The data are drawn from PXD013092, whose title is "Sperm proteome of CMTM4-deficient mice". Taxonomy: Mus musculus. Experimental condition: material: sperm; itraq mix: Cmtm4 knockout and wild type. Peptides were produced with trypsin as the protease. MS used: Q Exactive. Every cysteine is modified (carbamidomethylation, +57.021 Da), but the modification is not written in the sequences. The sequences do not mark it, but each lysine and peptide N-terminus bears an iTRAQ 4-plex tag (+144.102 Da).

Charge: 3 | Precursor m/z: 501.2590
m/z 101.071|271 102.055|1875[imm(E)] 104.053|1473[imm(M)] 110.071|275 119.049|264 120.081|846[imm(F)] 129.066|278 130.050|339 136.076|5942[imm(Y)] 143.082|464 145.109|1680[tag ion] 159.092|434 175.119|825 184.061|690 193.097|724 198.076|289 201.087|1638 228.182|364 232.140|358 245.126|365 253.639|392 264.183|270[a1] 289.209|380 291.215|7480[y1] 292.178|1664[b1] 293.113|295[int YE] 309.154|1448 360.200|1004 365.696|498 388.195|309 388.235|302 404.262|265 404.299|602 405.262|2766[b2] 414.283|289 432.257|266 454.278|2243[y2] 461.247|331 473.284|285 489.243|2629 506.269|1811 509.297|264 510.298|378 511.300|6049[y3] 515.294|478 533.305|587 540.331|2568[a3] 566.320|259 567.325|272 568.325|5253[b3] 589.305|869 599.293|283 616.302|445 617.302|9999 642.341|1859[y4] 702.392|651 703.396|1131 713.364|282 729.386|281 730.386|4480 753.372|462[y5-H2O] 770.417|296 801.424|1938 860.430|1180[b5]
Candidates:
1) FLYYEMGYK, near certain, 99%
Mods: only the fixed ones
Formula: C68[13C]6H104N12[15N]2O17S
Theoretical neutral mass: 1500.7567 Da
Precursor error: -1.0 ppm
Cleavages seen: 7 of 8
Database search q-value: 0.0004
Protein: Glycerol-3-phosphate dehydrogenase, mitochondrial (Gpd2, Q64521)
Residues: 598-606
Taxon: Mus musculus
Measured neutral mass: 1500.755 Da